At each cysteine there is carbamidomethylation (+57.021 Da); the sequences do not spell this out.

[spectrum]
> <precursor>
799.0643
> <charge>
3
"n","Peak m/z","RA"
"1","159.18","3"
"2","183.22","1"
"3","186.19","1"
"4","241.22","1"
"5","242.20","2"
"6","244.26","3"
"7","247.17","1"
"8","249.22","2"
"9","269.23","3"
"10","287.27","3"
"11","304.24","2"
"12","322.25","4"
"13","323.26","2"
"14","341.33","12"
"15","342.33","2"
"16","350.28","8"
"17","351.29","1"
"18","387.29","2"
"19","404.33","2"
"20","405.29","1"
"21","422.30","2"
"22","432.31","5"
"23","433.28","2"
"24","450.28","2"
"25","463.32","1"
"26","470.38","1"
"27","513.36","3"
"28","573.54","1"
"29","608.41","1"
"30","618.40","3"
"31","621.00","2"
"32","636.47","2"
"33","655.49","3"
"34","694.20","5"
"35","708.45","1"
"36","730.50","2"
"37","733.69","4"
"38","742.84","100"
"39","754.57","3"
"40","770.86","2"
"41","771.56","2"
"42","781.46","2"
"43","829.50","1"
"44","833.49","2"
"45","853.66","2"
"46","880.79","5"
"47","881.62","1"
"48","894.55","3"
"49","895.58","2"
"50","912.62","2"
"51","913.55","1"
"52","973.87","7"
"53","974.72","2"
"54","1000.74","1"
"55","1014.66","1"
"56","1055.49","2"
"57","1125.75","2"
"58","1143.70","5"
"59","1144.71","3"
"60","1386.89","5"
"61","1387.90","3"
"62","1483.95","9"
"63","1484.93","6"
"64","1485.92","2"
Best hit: GAGTYWYLPPECFVVGKEPPK, probability 0.99
PTMs: only the fixed ones
Molecular formula: C114H163N25O30S
Precursor mass error: -0.3 ppm
Intensity explained: 71%
Measured neutral mass: 2394.171 Da
Peptide ends: one end was not made by the enzyme
What each peak is: imm. W = 159.18 | y2 = 244.26 | b4-H2O = 269.23 | b4 = 287.27 | y3 = 341.33 | a5 = 422.30 | b5-H2O = 432.31 | b5-H2O 13C = 433.28 | y6 = 655.49 | y12²⁺ = 694.20 | y13-H2O²⁺ = 733.69 | y13²⁺ = 742.84 | y7 = 754.57 | y15²⁺ = 880.79 | b8-H2O = 894.55 | b8-H2O 13C = 895.58 | y16²⁺ = 973.87 | y10-NH3 = 1143.70 | y10-NH3 13C = 1144.71 | y12 = 1386.89 | y12 13C = 1387.90 | y13 = 1483.95 | y13 13C = 1484.93

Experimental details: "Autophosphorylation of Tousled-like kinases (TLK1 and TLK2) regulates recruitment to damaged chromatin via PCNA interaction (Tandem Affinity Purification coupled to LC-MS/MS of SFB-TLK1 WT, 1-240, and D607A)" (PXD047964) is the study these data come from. The specimen is from Homo sapiens. Conditions of this sample: strain: HEK293T; material: cells; treatment: tandem affinity purification with SFB-TLK1 bait; extract: streptavidin and S-protein affinity purified complexes. Digestion was done with trypsin. Tandem mass spectra were obtained on Orbitrap Fusion Lumos. Fragments were measured at unit resolution, so match them within 0.5 m/z.